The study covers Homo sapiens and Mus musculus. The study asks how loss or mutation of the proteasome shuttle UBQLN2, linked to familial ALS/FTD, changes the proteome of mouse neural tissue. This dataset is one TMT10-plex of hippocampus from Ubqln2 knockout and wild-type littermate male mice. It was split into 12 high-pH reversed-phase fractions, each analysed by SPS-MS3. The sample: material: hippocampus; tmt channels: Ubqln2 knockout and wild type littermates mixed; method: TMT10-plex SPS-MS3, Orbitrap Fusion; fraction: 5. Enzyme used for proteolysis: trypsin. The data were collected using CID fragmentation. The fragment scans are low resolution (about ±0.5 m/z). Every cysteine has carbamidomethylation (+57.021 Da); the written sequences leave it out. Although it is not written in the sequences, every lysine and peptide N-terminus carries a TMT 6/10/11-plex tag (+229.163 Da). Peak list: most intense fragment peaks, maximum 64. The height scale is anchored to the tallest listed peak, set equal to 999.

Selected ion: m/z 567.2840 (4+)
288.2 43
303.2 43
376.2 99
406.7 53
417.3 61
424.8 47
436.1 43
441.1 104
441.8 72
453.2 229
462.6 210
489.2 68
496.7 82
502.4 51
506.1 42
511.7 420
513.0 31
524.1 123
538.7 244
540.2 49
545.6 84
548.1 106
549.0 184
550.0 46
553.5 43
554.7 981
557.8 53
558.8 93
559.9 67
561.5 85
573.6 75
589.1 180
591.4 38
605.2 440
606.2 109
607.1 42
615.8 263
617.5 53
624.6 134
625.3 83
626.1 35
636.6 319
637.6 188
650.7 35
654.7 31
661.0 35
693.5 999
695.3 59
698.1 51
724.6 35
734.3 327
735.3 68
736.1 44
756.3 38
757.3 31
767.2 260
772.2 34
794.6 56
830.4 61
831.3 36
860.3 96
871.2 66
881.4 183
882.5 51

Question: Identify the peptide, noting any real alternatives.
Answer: NHQSVAEYNIFEGMELR (confident)

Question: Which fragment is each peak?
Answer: 288.2 -> y2 +LR | 548.1 -> y4 +ME | 605.2 -> y5 +G | 734.3 -> y6 +E | 881.4 -> y7 +F | 441.1 -> y7^2 | 554.7 -> y9^2 +NI | 693.5 -> b10^2 | 767.2 -> b11^2 +F | 860.3 -> b13^2 +EG | 453.2 -> a2 | 636.6 -> y10^2 or b9^2 | 606.2 -> y5 13C | 735.3 -> y6 13C | 882.5 -> y7 13C